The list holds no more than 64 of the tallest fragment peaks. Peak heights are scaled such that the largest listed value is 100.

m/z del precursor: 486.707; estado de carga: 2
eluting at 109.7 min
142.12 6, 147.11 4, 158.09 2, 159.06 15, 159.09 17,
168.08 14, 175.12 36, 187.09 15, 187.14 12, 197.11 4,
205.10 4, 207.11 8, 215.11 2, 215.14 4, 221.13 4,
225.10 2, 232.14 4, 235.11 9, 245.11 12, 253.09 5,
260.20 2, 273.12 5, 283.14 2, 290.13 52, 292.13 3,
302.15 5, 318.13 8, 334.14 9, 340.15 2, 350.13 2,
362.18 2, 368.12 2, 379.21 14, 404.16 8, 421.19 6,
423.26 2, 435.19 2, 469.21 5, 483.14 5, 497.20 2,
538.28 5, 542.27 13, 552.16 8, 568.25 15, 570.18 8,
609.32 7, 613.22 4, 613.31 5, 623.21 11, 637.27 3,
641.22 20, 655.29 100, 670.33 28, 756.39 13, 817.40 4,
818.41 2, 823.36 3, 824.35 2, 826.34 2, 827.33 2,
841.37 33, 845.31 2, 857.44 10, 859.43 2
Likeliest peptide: MWSFMDR
Confidence: very strong
Formula: C43H61N11O11S2 | Theoretical neutral mass: 971.3993 Da | Cleavages seen: 5 of 6 | Protein's organism: Bdellovibrio bacteriovorus | Residues the ladder does not order: M5-D6
What each peak is: y1-NH3+ = 158.09, W immonium = 159.09, y1+ = 175.12, internal-SF-CO = 207.11, internal-SF = 235.11, y2-NH3+ = 273.12, a2+ = 290.13, b2+ = 318.13, y3-NH3+ = 404.16, y3+ = 421.19, y4+ = 568.25, y5-H2O+ = 637.27, y5+ = 655.29, y6-H2O+ = 823.36, y6+ = 841.37
Probably co-isolated: ITFADYIK (2+), giving y1+ = 147.11, b2+ = 215.14, y2+ = 260.20, y3+ = 423.26, y4+ = 538.28, y5+ = 609.32, y6+ = 756.39, y7+ = 857.44

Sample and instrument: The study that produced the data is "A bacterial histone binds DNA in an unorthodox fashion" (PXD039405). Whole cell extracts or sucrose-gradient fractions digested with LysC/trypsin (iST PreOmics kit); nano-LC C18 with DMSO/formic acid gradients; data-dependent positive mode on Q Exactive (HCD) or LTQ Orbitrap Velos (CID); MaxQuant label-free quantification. Conditions of this sample: organism: Bdellovibrio bacteriovorus; material: cells; extract: whole cell extract; method: Q Exactive, HCD, 120 min gradient. The digest was prepared with trypsin. Acquired with HCD fragmentation.